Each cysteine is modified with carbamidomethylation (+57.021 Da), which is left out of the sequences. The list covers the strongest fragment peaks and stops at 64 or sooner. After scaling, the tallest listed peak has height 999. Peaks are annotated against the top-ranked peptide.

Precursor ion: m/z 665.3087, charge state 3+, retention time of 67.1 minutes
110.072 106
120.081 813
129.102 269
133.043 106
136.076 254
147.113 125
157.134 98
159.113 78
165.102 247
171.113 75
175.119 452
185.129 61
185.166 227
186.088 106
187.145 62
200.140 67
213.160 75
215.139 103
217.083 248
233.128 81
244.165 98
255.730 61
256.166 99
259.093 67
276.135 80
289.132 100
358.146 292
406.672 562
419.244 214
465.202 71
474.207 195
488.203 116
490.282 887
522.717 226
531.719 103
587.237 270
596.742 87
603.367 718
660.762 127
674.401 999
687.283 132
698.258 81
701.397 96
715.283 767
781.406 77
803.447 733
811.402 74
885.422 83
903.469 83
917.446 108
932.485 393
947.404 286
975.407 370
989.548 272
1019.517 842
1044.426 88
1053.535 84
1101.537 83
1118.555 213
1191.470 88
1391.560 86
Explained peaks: 175.119: y1 +R; 419.244: y3 +LM; 490.282: y4 +A; 603.367: y5 +I; 674.401: y6 +A; 803.447: y7 +E; 932.485: y8 +E; 1019.517: y9 +S; 917.446: y16(2+); 715.283: b6; 358.146: b6(2+); 406.672: b7(2+) +P; 975.407: b8 +Y; 488.203: b8(2+); 531.719: b9(2+) +S; 1191.470: b10 +E; 660.762: b11(2+) +E; 1391.560: b12 +A; 289.132: y2-NH3; 698.258: b6-NH3; 1044.426: b9-H2O; 522.717: b9-H2O(2+); 587.237: b10-H2O(2+); 687.283: b12-H2O(2+); 133.043: a1; 947.404: a8; 157.134: internal AI-CO; 185.129: internal AI; 217.083: internal SE; 256.166: internal AIA; 259.093: internal EE; 136.076: immonium Y
Plausible peptides:
1. CPGRDEPYSEEAIALMR - 0.99
Modifications: only the fixed ones; Monoisotopic mass: 1992.9033 Da; Mass error: +0.5 ppm; Bonds covered: 11 of 16; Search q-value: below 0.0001; Protein: Uncharacterized protein (A0A3Q7FTM5); Neutral mass: 1992.904 Da; Stretches of unproven order: P2-E6, L15-M16

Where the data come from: Sample: Solanum lycopersicum. Sample conditions: strain: Micro-Tom; material: stamens from 10 mm floral buds. Peptides were generated by digestion with trypsin. Instrument used: Q Exactive.